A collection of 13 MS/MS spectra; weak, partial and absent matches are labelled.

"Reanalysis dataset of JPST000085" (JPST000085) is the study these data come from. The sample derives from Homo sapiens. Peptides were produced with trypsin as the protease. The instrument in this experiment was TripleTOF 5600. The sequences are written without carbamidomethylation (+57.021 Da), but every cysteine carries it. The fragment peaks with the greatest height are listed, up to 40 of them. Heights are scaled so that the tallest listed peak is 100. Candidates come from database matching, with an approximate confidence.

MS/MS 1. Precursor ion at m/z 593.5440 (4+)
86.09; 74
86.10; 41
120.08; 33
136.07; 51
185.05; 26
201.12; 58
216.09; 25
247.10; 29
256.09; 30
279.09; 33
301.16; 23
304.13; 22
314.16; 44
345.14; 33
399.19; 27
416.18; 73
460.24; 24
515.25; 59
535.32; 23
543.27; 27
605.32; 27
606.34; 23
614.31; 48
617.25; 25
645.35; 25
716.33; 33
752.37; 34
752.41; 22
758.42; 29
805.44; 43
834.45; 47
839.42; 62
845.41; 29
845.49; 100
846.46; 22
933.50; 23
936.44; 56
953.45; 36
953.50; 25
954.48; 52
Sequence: DSAAAVVVYDITNVNSFQQTTK
Match confidence: 90%
Explained intensity: 36%
Backbone bonds with an ion: 8 of 21
Peak labels:
86.09; 74 [none]
86.10; 41 [imm. L/I]
120.08; 33 [imm. F]
136.07; 51 [none]
185.05; 26 [none]
201.12; 58 [none]
216.09; 25 [none]
247.10; 29 [none]
256.09; 30 [b3-18]
279.09; 33 [none]
301.16; 23 [none]
304.13; 22 [none]
314.16; 44 [none]
345.14; 33 [b4]
399.19; 27 [none]
416.18; 73 [b5]
460.24; 24 [y4-17]
515.25; 59 [b6]
535.32; 23 [none]
543.27; 27 [none]
605.32; 27 [y5]
606.34; 23 [none]
614.31; 48 [b7]
617.25; 25 [none]
645.35; 25 [none]
716.33; 33 [none]
752.37; 34 [none]
752.41; 22 [y6]
758.42; 29 [none]
805.44; 43 [none]
834.45; 47 [none]
839.42; 62 [y7]
845.41; 29 [none]
845.49; 100 [none]
846.46; 22 [none]
933.50; 23 [none]
936.44; 56 [y8-17]
953.45; 36 [y8]
953.50; 25 [none]
954.48; 52 [none]

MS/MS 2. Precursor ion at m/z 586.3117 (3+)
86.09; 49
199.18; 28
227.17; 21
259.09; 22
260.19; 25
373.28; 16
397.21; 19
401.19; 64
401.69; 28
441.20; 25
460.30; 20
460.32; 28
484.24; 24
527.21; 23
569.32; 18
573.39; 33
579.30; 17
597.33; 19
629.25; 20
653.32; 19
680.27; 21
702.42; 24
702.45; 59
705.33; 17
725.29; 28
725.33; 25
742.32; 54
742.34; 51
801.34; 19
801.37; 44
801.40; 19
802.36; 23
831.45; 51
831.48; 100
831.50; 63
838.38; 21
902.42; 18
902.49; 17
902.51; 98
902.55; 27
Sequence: LLDDNGNIAEELSILK
Match confidence: 99%
Explained intensity: 39%
Backbone bonds with an ion: 8 of 15
Source protein: Selenoprotein F (SELENOF, O60613)
Peak labels:
86.09; 49 [imm. L/I]
199.18; 28 [a2]
227.17; 21 [none]
259.09; 22 [none]
260.19; 25 [y2]
373.28; 16 [y3]
397.21; 19 [none]
401.19; 64 [none]
401.69; 28 [none]
441.20; 25 [none]
460.30; 20 [none]
460.32; 28 [y4]
484.24; 24 [none]
527.21; 23 [none]
569.32; 18 [none]
573.39; 33 [y5]
579.30; 17 [none]
597.33; 19 [none]
629.25; 20 [none]
653.32; 19 [none]
680.27; 21 [none]
702.42; 24 [none]
702.45; 59 [y6]
705.33; 17 [none]
725.29; 28 [none]
725.33; 25 [none]
742.32; 54 [none]
742.34; 51 [b7]
801.34; 19 [none]
801.37; 44 [none]
801.40; 19 [none]
802.36; 23 [none]
831.45; 51 [none]
831.48; 100 [y7]
831.50; 63 [none]
838.38; 21 [b8-17]
902.42; 18 [none]
902.49; 17 [none]
902.51; 98 [y8]
902.55; 27 [none]

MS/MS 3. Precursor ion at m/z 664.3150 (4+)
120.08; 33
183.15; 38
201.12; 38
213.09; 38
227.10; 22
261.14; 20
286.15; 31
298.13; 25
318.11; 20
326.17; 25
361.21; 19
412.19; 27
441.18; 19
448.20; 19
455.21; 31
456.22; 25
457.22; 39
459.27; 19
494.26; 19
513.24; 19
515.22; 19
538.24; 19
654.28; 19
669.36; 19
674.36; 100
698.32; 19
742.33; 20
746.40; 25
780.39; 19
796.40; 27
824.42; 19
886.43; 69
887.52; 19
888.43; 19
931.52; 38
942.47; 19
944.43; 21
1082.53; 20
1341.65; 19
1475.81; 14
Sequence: VWGNVGTVEWADPIEDPDPEVMAK
Match confidence: 60%
Not ruled out: none of these (40%)
Peak labels:
120.08; 33 [none]
183.15; 38 [none]
201.12; 38 [none]
213.09; 38 [none]
227.10; 22 [none]
261.14; 20 [none]
286.15; 31 [b2]
298.13; 25 [none]
318.11; 20 [none]
326.17; 25 [none]
361.21; 19 [none]
412.19; 27 [none]
441.18; 19 [none]
448.20; 19 [none]
455.21; 31 [internal DPIE]
456.22; 25 [none]
457.22; 39 [b4]
459.27; 19 [none]
494.26; 19 [none]
513.24; 19 [none]
515.22; 19 [none]
538.24; 19 [none]
654.28; 19 [none]
669.36; 19 [none]
674.36; 100 [y6]
698.32; 19 [none]
742.33; 20 [none]
746.40; 25 [none]
780.39; 19 [none]
796.40; 27 [b8-17]
824.42; 19 [none]
886.43; 69 [y8]
887.52; 19 [none]
888.43; 19 [none]
931.52; 38 [none]
942.47; 19 [b9]
944.43; 21 [none]
1082.53; 20 [none]
1341.65; 19 [none]
1475.81; 14 [none]

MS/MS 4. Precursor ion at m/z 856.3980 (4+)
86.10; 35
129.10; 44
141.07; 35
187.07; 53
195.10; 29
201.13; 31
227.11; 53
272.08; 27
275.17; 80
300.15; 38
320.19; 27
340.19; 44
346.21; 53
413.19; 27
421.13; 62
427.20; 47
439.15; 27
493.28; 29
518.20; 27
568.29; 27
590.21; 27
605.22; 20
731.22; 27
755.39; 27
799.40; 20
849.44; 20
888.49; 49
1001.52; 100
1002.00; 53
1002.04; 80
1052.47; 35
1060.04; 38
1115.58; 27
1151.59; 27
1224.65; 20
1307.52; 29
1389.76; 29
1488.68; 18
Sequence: GEASEDLCEMALDPELLLLRDDGEEEFAGAK
Match confidence: 60%
Not ruled out: none of these (40%)
Peak labels:
86.10; 35 [imm. L/I]
129.10; 44 [none]
141.07; 35 [none]
187.07; 53 [b2]
195.10; 29 [none]
201.13; 31 [y2-17]
227.11; 53 [none]
272.08; 27 [none]
275.17; 80 [y3]
300.15; 38 [none]
320.19; 27 [none]
340.19; 44 [internal PEL]
346.21; 53 [y4]
413.19; 27 [none]
421.13; 62 [none]
427.20; 47 [none]
439.15; 27 [none]
493.28; 29 [y5]
518.20; 27 [internal EDLC]
568.29; 27 [none]
590.21; 27 [none]
605.22; 20 [none]
731.22; 27 [none]
755.39; 27 [none]
799.40; 20 [none]
849.44; 20 [none]
888.49; 49 [none]
1001.52; 100 [y18(2+)]
1002.00; 53 [none]
1002.04; 80 [none]
1052.47; 35 [y10]
1060.04; 38 [none]
1115.58; 27 [y20(2+)]
1151.59; 27 [none]
1224.65; 20 [none]
1307.52; 29 [none]
1389.76; 29 [none]
1488.68; 18 [none]

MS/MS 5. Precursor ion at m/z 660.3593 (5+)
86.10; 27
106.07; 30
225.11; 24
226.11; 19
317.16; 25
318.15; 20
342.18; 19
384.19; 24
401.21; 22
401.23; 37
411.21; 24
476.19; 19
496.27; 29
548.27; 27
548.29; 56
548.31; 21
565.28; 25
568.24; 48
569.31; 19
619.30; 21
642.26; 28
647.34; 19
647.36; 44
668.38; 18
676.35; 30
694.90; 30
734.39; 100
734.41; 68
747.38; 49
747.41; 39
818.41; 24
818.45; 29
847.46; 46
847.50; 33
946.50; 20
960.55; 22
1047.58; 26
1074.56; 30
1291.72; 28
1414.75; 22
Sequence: GPPGPGAAAAAQQLGLGPPFPGPPFSILSVFPER
Match confidence: 90%
Explained intensity: 35%
Backbone bonds with an ion: 11 of 33
Source protein: E3 ubiquitin-protein ligase TRIM71 (TRIM71, Q2Q1W2)
Peak labels:
86.10; 27 [none]
106.07; 30 [none]
225.11; 24 [none]
226.11; 19 [none]
317.16; 25 [none]
318.15; 20 [none]
342.18; 19 [internal PPF]
384.19; 24 [y3-17]
401.21; 22 [y3]
401.23; 37 [none]
411.21; 24 [none]
476.19; 19 [none]
496.27; 29 [none]
548.27; 27 [none]
548.29; 56 [none]
548.31; 21 [none]
565.28; 25 [none]
568.24; 48 [none]
569.31; 19 [none]
619.30; 21 [none]
642.26; 28 [none]
647.34; 19 [y5]
647.36; 44 [none]
668.38; 18 [none]
676.35; 30 [b9]
694.90; 30 [none]
734.39; 100 [y6]
734.41; 68 [none]
747.38; 49 [b10]
747.41; 39 [none]
818.41; 24 [b11]
818.45; 29 [none]
847.46; 46 [y7]
847.50; 33 [none]
946.50; 20 [none]
960.55; 22 [y8]
1047.58; 26 [y9]
1074.56; 30 [none]
1291.72; 28 [y11]
1414.75; 22 [b17]

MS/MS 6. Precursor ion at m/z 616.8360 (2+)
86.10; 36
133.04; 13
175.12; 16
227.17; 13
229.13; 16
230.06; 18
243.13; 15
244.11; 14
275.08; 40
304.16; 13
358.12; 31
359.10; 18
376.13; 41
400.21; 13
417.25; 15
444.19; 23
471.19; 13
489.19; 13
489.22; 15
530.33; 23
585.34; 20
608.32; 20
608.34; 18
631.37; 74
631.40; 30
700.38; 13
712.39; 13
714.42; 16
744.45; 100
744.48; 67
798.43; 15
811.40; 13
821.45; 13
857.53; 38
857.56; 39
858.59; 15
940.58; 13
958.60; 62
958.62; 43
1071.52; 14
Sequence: CNTLITLIER
Match confidence: 99%
Explained intensity: 56%
Backbone bonds with an ion: 8 of 9
Source protein: SWI/SNF-related matrix-associated actin-dependent regulator of chromatin subfamily A member 5 (SMARCA5, O60264)
Peak labels:
86.10; 36 [imm. L/I]
133.04; 13 [none]
175.12; 16 [y1]
227.17; 13 [none]
229.13; 16 [none]
230.06; 18 [none]
243.13; 15 [none]
244.11; 14 [none]
275.08; 40 [b2]
304.16; 13 [y2]
358.12; 31 [b3-18]
359.10; 18 [b3-17]
376.13; 41 [b3]
400.21; 13 [y3-17]
417.25; 15 [y3]
444.19; 23 [none]
471.19; 13 [none]
489.19; 13 [none]
489.22; 15 [b4]
530.33; 23 [y4]
585.34; 20 [none]
608.32; 20 [prec-17(2+)]
608.34; 18 [none]
631.37; 74 [y5]
631.40; 30 [none]
700.38; 13 [none]
712.39; 13 [none]
714.42; 16 [none]
744.45; 100 [y6]
744.48; 67 [none]
798.43; 15 [b7-18]
811.40; 13 [none]
821.45; 13 [none]
857.53; 38 [none]
857.56; 39 [y7]
858.59; 15 [none]
940.58; 13 [y8-18]
958.60; 62 [y8]
958.62; 43 [none]
1071.52; 14 [none]

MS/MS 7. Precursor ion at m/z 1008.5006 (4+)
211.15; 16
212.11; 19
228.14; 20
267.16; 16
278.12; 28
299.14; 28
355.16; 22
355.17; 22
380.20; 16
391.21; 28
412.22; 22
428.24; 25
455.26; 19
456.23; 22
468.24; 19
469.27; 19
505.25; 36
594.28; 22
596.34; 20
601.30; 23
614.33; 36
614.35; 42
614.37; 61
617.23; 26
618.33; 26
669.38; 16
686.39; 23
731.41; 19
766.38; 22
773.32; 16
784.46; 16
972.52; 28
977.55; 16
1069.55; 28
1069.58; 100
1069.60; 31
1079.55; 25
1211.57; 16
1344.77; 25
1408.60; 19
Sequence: YNLNLLPGMSEDGVEYDDLEPNSLAVIPGMGIPEQLK
Match confidence: 60%
Not ruled out: none of these (40%)
Peak labels:
211.15; 16 [none]
212.11; 19 [none]
228.14; 20 [none]
267.16; 16 [none]
278.12; 28 [none]
299.14; 28 [internal PNS]
355.16; 22 [internal PEQ]
355.17; 22 [none]
380.20; 16 [none]
391.21; 28 [none]
412.22; 22 [internal PNSL]
428.24; 25 [none]
455.26; 19 [internal NLNL]
456.23; 22 [internal PGMGI]
468.24; 19 [none]
469.27; 19 [none]
505.25; 36 [none]
594.28; 22 [none]
596.34; 20 [y5-18]
601.30; 23 [b5-17]
614.33; 36 [none]
614.35; 42 [y5]
614.37; 61 [none]
617.23; 26 [none]
618.33; 26 [b5]
669.38; 16 [none]
686.39; 23 [none]
731.41; 19 [b6]
766.38; 22 [none]
773.32; 16 [none]
784.46; 16 [y7]
972.52; 28 [y9]
977.55; 16 [none]
1069.55; 28 [none]
1069.58; 100 [y10]
1069.60; 31 [none]
1079.55; 25 [none]
1211.57; 16 [none]
1344.77; 25 [none]
1408.60; 19 [none]

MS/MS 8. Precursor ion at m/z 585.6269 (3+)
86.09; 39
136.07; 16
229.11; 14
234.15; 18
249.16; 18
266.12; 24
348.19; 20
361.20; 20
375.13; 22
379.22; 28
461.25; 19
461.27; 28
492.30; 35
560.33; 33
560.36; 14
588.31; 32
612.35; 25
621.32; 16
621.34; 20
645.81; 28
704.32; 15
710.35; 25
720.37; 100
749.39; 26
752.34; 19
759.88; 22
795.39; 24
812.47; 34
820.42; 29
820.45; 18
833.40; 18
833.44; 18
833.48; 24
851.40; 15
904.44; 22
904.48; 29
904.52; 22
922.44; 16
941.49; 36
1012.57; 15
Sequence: LYTVCDVALCVINSK
Match confidence: 99%
Explained intensity: 35%
Backbone bonds with an ion: 8 of 14
Source protein: Sister chromatid cohesion protein PDS5 homolog A (PDS5A, Q29RF7)
Peak labels:
86.09; 39 [none]
136.07; 16 [imm. Y]
229.11; 14 [none]
234.15; 18 [y2]
249.16; 18 [a2]
266.12; 24 [none]
348.19; 20 [y3]
361.20; 20 [none]
375.13; 22 [internal VCD]
379.22; 28 [none]
461.25; 19 [none]
461.27; 28 [y4]
492.30; 35 [none]
560.33; 33 [y5]
560.36; 14 [none]
588.31; 32 [none]
612.35; 25 [none]
621.32; 16 [none]
621.34; 20 [none]
645.81; 28 [none]
704.32; 15 [none]
710.35; 25 [none]
720.37; 100 [y6]
749.39; 26 [none]
752.34; 19 [b6]
759.88; 22 [none]
795.39; 24 [none]
812.47; 34 [none]
820.42; 29 [none]
820.45; 18 [none]
833.40; 18 [b7-18]
833.44; 18 [none]
833.48; 24 [none]
851.40; 15 [b7]
904.44; 22 [none]
904.48; 29 [y8]
904.52; 22 [none]
922.44; 16 [b8]
941.49; 36 [none]
1012.57; 15 [none]

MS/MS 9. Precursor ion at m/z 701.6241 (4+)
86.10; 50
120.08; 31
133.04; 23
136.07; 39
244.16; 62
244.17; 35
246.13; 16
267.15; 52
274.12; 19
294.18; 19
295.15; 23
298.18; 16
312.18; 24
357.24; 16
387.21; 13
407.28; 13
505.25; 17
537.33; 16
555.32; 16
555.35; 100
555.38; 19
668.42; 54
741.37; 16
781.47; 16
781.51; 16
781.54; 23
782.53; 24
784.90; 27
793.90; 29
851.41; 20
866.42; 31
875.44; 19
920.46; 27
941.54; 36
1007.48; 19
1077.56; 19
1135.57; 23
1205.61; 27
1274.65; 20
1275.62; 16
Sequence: FFGPLSSNTLHQVASYLCLLPTLPK
Match confidence: 90%
Explained intensity: 62%
Backbone bonds with an ion: 9 of 24
Source protein: RNA helicase aquarius (AQR, O60306)
Peak labels:
86.10; 50 [imm. L/I]
120.08; 31 [imm. F]
133.04; 23 [imm. C(cam)]
136.07; 39 [imm. Y]
244.16; 62 [y2]
244.17; 35 [none]
246.13; 16 [none]
267.15; 52 [a2]
274.12; 19 [internal LC]
294.18; 19 [none]
295.15; 23 [b2]
298.18; 16 [internal PLS]
312.18; 24 [none]
357.24; 16 [y3]
387.21; 13 [none]
407.28; 13 [none]
505.25; 17 [none]
537.33; 16 [y5-18]
555.32; 16 [none]
555.35; 100 [y5]
555.38; 19 [none]
668.42; 54 [y6]
741.37; 16 [b14-18(2+)]
781.47; 16 [none]
781.51; 16 [y7]
781.54; 23 [none]
782.53; 24 [none]
784.90; 27 [b15-18(2+)]
793.90; 29 [b15(2+)]
851.41; 20 [none]
866.42; 31 [b16-18(2+)]
875.44; 19 [b16(2+)]
920.46; 27 [none]
941.54; 36 [y8]
1007.48; 19 [none]
1077.56; 19 [none]
1135.57; 23 [none]
1205.61; 27 [none]
1274.65; 20 [none]
1275.62; 16 [none]

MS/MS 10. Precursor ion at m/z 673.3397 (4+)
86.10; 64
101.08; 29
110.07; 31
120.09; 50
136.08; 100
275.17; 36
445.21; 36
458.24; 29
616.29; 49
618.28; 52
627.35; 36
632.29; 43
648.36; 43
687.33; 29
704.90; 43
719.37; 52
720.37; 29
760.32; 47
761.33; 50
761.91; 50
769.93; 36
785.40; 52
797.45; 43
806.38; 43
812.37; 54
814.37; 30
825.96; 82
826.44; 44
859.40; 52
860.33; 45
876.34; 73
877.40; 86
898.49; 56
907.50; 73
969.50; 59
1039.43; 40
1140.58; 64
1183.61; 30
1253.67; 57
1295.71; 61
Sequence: VDTVEDFAYGANILVNHLDESLQK
Match confidence: 90%
Not ruled out: RM[Oxidation]PCAEDYLSVVLNQLCVLHEK (5%)
The fragments do not clearly separate these candidates.
Explained intensity: 41%
Backbone bonds with an ion: 10 of 23
Source protein: Lecithin retinol acyltransferase (LRAT, O95237)
Peak labels (top candidate):
86.10; 64 [none]
101.08; 29 [none]
110.07; 31 [imm. H]
120.09; 50 [none]
136.08; 100 [none]
275.17; 36 [y2]
445.21; 36 [none]
458.24; 29 [none]
616.29; 49 [none]
618.28; 52 [none]
627.35; 36 [none]
632.29; 43 [none]
648.36; 43 [y11(2+)]
687.33; 29 [none]
704.90; 43 [y12(2+)]
719.37; 52 [y6]
720.37; 29 [none]
760.32; 47 [none]
761.33; 50 [none]
761.91; 50 [y13(2+)]
769.93; 36 [none]
785.40; 52 [none]
797.45; 43 [y14(2+)]
806.38; 43 [b7]
812.37; 54 [none]
814.37; 30 [none]
825.96; 82 [y15(2+)]
826.44; 44 [none]
859.40; 52 [b8-18]
860.33; 45 [none]
876.34; 73 [none]
877.40; 86 [b8]
898.49; 56 [y16-18(2+)]
907.50; 73 [y16(2+)]
969.50; 59 [y8]
1039.43; 40 [none]
1140.58; 64 [none]
1183.61; 30 [none]
1253.67; 57 [none]
1295.71; 61 [y11]

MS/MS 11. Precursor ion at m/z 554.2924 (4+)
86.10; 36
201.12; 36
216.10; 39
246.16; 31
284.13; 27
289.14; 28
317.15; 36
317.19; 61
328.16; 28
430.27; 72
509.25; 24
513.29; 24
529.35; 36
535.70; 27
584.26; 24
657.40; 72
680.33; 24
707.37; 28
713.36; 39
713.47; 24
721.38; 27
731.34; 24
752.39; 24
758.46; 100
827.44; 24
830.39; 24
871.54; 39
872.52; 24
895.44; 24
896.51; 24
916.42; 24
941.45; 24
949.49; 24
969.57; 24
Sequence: GKEDPWNSITSGALTGAVLAAR
Match confidence: 90%
Explained intensity: 50%
Backbone bonds with an ion: 6 of 21
Source protein: Mitochondrial import inner membrane translocase subunit Tim17-B (TIMM17B, O60830)
Peak labels:
86.10; 36 [imm. L/I]
201.12; 36 [internal SI]
216.10; 39 [internal SGA]
246.16; 31 [none]
284.13; 27 [none]
289.14; 28 [none]
317.15; 36 [internal TSGA]
317.19; 61 [y3]
328.16; 28 [none]
430.27; 72 [y4]
509.25; 24 [b5-18]
513.29; 24 [none]
529.35; 36 [y5]
535.70; 27 [none]
584.26; 24 [none]
657.40; 72 [y7]
680.33; 24 [none]
707.37; 28 [none]
713.36; 39 [none]
713.47; 24 [none]
721.38; 27 [none]
731.34; 24 [none]
752.39; 24 [none]
758.46; 100 [y8]
827.44; 24 [none]
830.39; 24 [none]
871.54; 39 [y9]
872.52; 24 [none]
895.44; 24 [none]
896.51; 24 [none]
916.42; 24 [none]
941.45; 24 [none]
949.49; 24 [b19(2+)]
969.57; 24 [none]

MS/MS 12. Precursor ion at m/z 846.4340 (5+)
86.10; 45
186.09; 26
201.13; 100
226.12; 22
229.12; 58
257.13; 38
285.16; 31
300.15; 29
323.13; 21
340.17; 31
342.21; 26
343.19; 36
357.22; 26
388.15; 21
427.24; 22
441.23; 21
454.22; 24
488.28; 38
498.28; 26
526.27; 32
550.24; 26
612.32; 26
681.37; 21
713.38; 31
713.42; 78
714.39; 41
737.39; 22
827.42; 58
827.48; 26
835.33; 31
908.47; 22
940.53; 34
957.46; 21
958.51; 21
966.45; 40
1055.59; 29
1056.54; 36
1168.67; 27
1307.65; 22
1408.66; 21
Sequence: DLIADSNPMVVANAVAALSEISESHPNSNLLDLNPQNINK
Match confidence: 60%
Not ruled out: none of these (40%)
Peak labels:
86.10; 45 [none]
186.09; 26 [none]
201.13; 100 [none]
226.12; 22 [none]
229.12; 58 [b2]
257.13; 38 [none]
285.16; 31 [none]
300.15; 29 [none]
323.13; 21 [none]
340.17; 31 [none]
342.21; 26 [b3]
343.19; 36 [none]
357.22; 26 [y3-17]
388.15; 21 [none]
427.24; 22 [internal PMVV]
441.23; 21 [none]
454.22; 24 [none]
488.28; 38 [y4]
498.28; 26 [none]
526.27; 32 [internal PNSNL]
550.24; 26 [none]
612.32; 26 [internal PMVVAN]
681.37; 21 [none]
713.38; 31 [none]
713.42; 78 [none]
714.39; 41 [none]
737.39; 22 [none]
827.42; 58 [y7]
827.48; 26 [none]
835.33; 31 [none]
908.47; 22 [none]
940.53; 34 [y8]
957.46; 21 [none]
958.51; 21 [none]
966.45; 40 [none]
1055.59; 29 [none]
1056.54; 36 [none]
1168.67; 27 [none]
1307.65; 22 [b26-18(2+)]
1408.66; 21 [b28-17(2+)]

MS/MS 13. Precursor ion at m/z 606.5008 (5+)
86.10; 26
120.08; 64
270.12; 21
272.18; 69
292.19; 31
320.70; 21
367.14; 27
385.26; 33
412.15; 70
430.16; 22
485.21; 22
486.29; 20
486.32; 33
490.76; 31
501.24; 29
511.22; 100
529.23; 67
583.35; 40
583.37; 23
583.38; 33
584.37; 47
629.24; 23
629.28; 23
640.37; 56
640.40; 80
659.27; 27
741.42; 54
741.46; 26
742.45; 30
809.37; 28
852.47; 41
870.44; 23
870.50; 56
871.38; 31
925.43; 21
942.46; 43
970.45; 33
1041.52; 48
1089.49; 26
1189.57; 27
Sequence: EDANVFASAMMHALEVLNSQETGPTLPR
Match confidence: 60%
Not ruled out: none of these (40%)
Peak labels:
86.10; 26 [none]
120.08; 64 [imm. F]
270.12; 21 [none]
272.18; 69 [none]
292.19; 31 [none]
320.70; 21 [none]
367.14; 27 [none]
385.26; 33 [none]
412.15; 70 [b4-18]
430.16; 22 [b4]
485.21; 22 [none]
486.29; 20 [none]
486.32; 33 [none]
490.76; 31 [y9-18(2+)]
501.24; 29 [none]
511.22; 100 [b5-18]
529.23; 67 [b5]
583.35; 40 [y5]
583.37; 23 [none]
583.38; 33 [none]
584.37; 47 [none]
629.24; 23 [none]
629.28; 23 [none]
640.37; 56 [y6]
640.40; 80 [none]
659.27; 27 [b6-17]
741.42; 54 [y7]
741.46; 26 [none]
742.45; 30 [none]
809.37; 28 [none]
852.47; 41 [y8-18]
870.44; 23 [none]
870.50; 56 [none]
871.38; 31 [none]
925.43; 21 [none]
942.46; 43 [none]
970.45; 33 [none]
1041.52; 48 [none]
1089.49; 26 [none]
1189.57; 27 [none]